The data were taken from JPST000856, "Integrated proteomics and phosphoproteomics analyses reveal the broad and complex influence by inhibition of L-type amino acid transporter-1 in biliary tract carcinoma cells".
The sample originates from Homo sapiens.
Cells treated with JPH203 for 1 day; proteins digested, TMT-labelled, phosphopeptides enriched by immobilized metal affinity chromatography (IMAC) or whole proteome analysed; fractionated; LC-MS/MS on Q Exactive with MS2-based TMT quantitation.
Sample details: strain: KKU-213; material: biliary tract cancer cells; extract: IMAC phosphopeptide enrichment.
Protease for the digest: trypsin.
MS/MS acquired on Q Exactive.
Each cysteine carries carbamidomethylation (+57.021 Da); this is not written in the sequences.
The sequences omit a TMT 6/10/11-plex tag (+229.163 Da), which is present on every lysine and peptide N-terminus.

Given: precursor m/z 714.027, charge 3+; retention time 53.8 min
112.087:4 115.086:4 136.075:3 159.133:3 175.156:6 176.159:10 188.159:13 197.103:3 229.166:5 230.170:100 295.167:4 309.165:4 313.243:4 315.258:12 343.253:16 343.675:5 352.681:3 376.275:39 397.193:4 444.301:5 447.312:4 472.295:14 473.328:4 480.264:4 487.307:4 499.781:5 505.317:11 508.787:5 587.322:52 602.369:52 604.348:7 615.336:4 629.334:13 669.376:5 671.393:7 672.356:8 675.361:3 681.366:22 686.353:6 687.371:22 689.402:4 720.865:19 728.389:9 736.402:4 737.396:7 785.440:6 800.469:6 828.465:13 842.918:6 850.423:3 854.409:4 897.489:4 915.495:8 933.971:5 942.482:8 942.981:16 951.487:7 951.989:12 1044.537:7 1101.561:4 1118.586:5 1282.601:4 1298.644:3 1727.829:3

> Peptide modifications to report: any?
Yes. Modification(s): phosphorylation on S11.

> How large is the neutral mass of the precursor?
It is 2139.059 Da, since (m/z − 1.00728) × 3 gives that value.

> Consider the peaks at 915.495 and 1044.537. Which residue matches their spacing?
Difference 129.042, in line with glutamate (E) (residue mass 129.043).

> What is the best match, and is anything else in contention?
LEDQLSEGRNS[Phospho]PEK 0.99

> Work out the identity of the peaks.
112.087 immonium R-NH3 | 230.170 intact tag | 315.258 a1 | 343.253 b1 | 376.275 y1 | 444.301 a2 | 472.295 b2 | 487.307 y2-H2O | 499.781 y7-H3PO4(2+) | 505.317 y2 | 587.322 b3 | 602.369 y3 | 629.334 b9(2+) | 671.393 y4-H3PO4 | 681.366 precursor-H3PO4(3+) | 686.353 b10(2+) | 720.865 b11-H3PO4(2+) | 728.389 y11-H3PO4(2+) | 785.440 y5-H3PO4 | 800.469 a5 | 828.465 b5 | 850.423 y13-H3PO4(2+) | 897.489 b6-H2O | 915.495 b6 | 1044.537 b7 | 1101.561 b8

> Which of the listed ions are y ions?
y1, y2 and y3.